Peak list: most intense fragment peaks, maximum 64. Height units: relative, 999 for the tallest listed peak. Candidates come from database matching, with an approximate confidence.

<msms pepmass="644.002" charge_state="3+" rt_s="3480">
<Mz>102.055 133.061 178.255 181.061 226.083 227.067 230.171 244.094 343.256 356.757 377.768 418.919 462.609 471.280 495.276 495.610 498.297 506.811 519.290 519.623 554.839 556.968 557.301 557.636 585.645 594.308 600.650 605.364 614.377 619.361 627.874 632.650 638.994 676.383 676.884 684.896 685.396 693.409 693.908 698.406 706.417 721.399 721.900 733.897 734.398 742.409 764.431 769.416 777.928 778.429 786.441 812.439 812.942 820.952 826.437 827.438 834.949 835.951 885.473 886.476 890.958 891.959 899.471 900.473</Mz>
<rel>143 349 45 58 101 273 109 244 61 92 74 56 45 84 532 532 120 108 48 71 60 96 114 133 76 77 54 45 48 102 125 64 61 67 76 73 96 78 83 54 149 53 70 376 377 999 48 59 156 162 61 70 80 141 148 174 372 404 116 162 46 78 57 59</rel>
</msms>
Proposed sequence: (tmt)-IVRREELEGGDANEN
Confidence: 0.99
Explained intensity: 50%
Bond coverage: 9 of 14
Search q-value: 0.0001
Species: Desulfitobacterium hafniense
Observed mass: 1928.984 Da
Labelled peaks: 742.409 = b11(2+), 734.398 = b11-NH3(2+)+i, 733.897 = b11-NH3(2+), 834.949 = b13(2+), 133.061 = y1, 244.094 = y2-H2O, 778.429 = b12(2+)+i, 777.928 = b12(2+), 826.437 = b13-NH3(2+), 102.055 = imm. E, 627.874 = b8(2+), 498.297 = b6-NH3(2+), 230.171 = cleaved tag, 506.811 = b6(2+), 619.361 = b8-NH3(2+), 685.396 = b10(2+)+i, 676.884 = b10-NH3(2+)+i, 377.768 = b4(2+), 684.896 = b10(2+), 676.383 = b10-NH3(2+), 343.256 = b1, 554.839 = b7-NH3(2+), 769.416 = b12-NH3(2+), 899.471 = b14(2+), 890.958 = b14-NH3(2+)

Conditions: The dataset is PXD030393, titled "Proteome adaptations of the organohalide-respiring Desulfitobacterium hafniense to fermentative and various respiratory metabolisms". The biological material was derived from Desulfitobacterium hafniense DCB-2. Sample conditions: strain: DCB-2; material: cells; extract: OFF-Gel peptide fraction; fraction: 01. The digestion used trypsin. Instrument used: Orbitrap Fusion Lumos. Fragmentation used: HCD.